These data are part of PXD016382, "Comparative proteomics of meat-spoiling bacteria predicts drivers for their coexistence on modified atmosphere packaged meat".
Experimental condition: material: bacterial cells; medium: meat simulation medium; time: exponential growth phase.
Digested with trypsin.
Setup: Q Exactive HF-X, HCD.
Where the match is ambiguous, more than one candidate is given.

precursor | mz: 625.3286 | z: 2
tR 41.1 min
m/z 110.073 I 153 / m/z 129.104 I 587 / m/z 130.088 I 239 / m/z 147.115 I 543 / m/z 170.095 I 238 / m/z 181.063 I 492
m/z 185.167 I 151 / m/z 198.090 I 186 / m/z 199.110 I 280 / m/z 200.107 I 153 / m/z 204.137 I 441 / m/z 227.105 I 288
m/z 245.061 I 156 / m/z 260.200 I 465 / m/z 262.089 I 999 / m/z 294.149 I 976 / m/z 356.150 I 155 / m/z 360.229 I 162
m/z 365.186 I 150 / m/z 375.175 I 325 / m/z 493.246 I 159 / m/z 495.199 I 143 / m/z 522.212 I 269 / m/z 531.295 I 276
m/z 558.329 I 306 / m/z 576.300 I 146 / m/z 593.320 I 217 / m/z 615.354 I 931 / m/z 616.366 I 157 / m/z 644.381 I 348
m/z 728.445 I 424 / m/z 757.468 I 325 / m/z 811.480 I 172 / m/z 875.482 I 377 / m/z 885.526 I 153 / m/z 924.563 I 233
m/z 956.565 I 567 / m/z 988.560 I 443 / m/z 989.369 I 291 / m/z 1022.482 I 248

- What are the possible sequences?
  - NM(+15.99)LM(+15.99)IGPTGVGK (prob. 0.99)

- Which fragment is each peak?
  129.104 is y1-H2O, 130.088 is y1-NH3, 147.115 is y1, 198.090 is b2-CH4SO, 204.137 is y2, 245.061 is b2-NH3, 262.089 is b2, 360.229 is y4, 375.175 is b3, 522.212 is b4, 558.329 is y6, 615.354 is y7, 728.445 is y8, 811.480 is y9-CH4SO, 875.482 is y9, 924.563 is y10-CH4SO, 988.560 is y10

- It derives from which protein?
  ATP-dependent protease ATPase subunit HslU (hslU, A0AAW8RD43, Carnobacterium divergens), residues 55 to 66 (not unique: other genes encoding it, 1).

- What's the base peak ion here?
  m/z 262.089 corresponds to b2, i.e. the first 2 residues (NM), charge 1+.